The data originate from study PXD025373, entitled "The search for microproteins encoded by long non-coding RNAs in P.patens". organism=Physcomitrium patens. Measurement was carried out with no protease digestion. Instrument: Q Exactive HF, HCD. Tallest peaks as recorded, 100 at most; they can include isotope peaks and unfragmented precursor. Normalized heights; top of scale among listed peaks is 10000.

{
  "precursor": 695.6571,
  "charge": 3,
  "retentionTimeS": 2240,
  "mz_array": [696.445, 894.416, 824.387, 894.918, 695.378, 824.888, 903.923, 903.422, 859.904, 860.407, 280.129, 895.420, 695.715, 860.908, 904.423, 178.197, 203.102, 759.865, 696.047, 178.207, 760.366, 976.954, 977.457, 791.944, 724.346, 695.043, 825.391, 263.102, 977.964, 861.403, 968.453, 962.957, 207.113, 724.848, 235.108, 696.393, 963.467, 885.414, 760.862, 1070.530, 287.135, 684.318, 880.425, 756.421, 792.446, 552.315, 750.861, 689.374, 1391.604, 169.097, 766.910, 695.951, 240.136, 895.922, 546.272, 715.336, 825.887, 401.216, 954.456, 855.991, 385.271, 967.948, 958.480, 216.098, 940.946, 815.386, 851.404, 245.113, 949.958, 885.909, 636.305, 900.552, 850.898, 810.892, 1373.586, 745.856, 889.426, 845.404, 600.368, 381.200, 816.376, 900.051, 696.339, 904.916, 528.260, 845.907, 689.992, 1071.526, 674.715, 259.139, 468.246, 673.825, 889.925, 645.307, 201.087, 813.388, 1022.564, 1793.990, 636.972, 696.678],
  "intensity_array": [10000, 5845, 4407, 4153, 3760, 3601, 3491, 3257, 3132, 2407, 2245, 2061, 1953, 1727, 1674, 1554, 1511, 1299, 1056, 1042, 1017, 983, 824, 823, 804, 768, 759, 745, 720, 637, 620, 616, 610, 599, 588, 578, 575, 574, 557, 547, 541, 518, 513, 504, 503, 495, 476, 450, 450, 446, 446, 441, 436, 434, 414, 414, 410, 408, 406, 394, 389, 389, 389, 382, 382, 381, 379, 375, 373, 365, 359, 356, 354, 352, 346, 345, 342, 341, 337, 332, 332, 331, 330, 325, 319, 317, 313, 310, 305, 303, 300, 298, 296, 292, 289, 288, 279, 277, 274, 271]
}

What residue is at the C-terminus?
Asparagine, i.e. N.

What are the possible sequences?
#1 ASGAKMEESIREGTAEASFN | 99%

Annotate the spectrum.
int(AE) (201.087); int(SF-CO) (207.113); b3 (216.098); int(SF) (235.108); a4 (259.139); y2-NH3 (263.102); y2 (280.129); b4 (287.135); b6-H2O (528.260); b6 (546.272); b12-H2O²⁺ (636.305); b12²⁺ (645.307); b13²⁺ (673.825); b14-H2O²⁺ (715.336); b14²⁺ (724.346); b14²⁺ 13C (724.848); b15-H2O²⁺ (750.861); b15²⁺ (759.865); b15²⁺ 13C (760.366); b15²⁺ 13C2 (760.862); b16-H2O²⁺ (815.386); b16²⁺ (824.387); b16²⁺ 13C (824.888); b16²⁺ 13C2 (825.391); b16²⁺ 13C3 (825.887); b17-H2O²⁺ (850.898); b17-H2O²⁺ 13C (851.404); b17²⁺ (859.904); b17²⁺ 13C (860.407); b17²⁺ 13C2 (860.908); b17²⁺ 13C3 (861.403); b18-H2O²⁺ (894.416); b18-H2O²⁺ 13C (894.918); b18-H2O²⁺ 13C2 (895.420); b18-H2O²⁺ 13C3 (895.922); b18²⁺ (903.422); b18²⁺ 13C (903.923); b18²⁺ 13C2 (904.423); b19-H2O²⁺ (967.948); b19-H2O²⁺ 13C (968.453); b19²⁺ (976.954); b19²⁺ 13C (977.457); b19²⁺ 13C2 (977.964)

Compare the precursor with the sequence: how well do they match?
The expected m/z is 695.6566, making the error +0.7 ppm.